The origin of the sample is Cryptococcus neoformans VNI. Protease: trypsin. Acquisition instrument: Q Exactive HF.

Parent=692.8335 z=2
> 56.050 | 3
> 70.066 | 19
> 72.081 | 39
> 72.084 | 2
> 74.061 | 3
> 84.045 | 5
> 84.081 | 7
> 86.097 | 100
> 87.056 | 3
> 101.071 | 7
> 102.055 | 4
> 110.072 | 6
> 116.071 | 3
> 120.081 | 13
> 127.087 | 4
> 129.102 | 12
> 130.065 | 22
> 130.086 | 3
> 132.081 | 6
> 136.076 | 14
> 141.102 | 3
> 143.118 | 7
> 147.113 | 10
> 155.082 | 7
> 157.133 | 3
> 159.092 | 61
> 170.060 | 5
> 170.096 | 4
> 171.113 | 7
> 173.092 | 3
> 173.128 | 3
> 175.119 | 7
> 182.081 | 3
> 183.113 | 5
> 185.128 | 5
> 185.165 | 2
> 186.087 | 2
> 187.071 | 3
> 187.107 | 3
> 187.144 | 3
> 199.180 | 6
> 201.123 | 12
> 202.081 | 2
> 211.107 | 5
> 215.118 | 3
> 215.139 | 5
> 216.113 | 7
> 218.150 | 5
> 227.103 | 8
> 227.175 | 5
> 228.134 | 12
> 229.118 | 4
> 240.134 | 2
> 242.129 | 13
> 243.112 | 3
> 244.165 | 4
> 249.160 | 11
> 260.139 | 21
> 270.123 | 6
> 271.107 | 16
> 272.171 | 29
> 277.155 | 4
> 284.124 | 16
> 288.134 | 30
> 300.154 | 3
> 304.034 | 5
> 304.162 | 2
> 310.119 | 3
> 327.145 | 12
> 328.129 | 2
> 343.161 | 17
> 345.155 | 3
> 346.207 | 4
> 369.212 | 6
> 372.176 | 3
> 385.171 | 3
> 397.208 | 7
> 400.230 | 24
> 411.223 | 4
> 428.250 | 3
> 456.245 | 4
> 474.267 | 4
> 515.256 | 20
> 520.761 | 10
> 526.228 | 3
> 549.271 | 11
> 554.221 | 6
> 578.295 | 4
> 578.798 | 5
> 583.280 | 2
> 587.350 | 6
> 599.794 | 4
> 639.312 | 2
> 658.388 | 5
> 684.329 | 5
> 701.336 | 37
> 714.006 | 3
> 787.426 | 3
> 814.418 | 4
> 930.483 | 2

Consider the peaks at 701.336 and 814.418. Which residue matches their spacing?
Gap: 113.082 | Match: leucine or isoleucine (L/I) | Residue mass: 113.084

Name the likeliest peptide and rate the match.
WTGPEIWDQPR, probability 99%

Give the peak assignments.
[(175.119, "y1"), (272.171, "y2"), (400.230, "y3"), (515.256, "y4"), (701.336, "y5"), (814.418, "y6"), (520.761, "y8^2"), (549.271, "y9^2"), (599.794, "y10^2"), (288.134, "b2"), (345.155, "b3"), (684.329, "b6"), (270.123, "b2-18"), (327.145, "b3-18"), (260.139, "a2"), (127.087, "internal-GP-28"), (155.082, "internal-GP"), (227.103, "internal-PE"), (284.124, "internal-GPE"), (385.171, "internal-TGPE"), (397.208, "internal-GPEI"), (70.066, "imm P"), (74.061, "imm T"), (84.045, "imm E-18"), (86.097, "imm L/I"), (101.071, "imm Q"), (102.055, "imm E"), (159.092, "imm W")]

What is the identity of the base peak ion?
m/z 86.097 is imm L/I: the immonium ion of leucine or isoleucine.

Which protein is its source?
alpha-1,2-Mannosidase (CNAG_03240, J9VSV0), residues 188 to 198.

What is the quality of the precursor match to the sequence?
m/z (calc) = 692.8359; error = -3.4 ppm.

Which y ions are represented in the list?
y1, y2, y3, y4, y5, y6, y8, y9 and y10.